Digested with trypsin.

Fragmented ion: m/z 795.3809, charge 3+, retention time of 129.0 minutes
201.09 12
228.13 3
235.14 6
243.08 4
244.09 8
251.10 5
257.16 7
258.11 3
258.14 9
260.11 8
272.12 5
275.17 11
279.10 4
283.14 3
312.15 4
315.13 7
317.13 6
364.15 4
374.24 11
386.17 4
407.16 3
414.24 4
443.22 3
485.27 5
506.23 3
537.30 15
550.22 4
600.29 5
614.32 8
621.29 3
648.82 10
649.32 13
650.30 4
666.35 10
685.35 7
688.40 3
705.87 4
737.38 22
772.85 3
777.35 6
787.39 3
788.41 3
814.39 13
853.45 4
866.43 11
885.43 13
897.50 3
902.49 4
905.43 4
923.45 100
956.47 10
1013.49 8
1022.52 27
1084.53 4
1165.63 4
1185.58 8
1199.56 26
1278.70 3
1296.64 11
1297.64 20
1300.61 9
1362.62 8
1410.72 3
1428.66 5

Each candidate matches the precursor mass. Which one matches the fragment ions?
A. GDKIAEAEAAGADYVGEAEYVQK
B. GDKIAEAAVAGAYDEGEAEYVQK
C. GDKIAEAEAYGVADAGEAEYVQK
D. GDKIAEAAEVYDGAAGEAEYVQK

GDKIAEAEAAGADYVGEAEYVQK, choice A.

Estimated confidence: very strong, 99%
Labelled peaks:
y8 923.45
y9 1022.52
b13 1199.56
y6 737.38
y4 537.30
y5-NH3 649.32
b9 885.43
b8 814.39
internal AE 201.09
y3 374.24
y2 275.17
y7 866.43
y5 666.35
b10 956.47
y2-NH3 258.14
y11 1300.61
b14 1362.62
internal GAD 244.09
b6 614.32
y10 1185.58
b11 1013.49
internal AGAD 315.13
b7 685.35
y2-H2O 257.16
b13++ 600.29
b5 485.27
internal AEA 272.12
internal DY-CO 251.10
y13 1428.66
internal DY 279.10
b4 414.24
internal AEY 364.15
b12 1084.53
internal VQ 228.13
internal GEA 258.11
b9++ 443.22
internal GADY 407.16
b3-H2O 283.14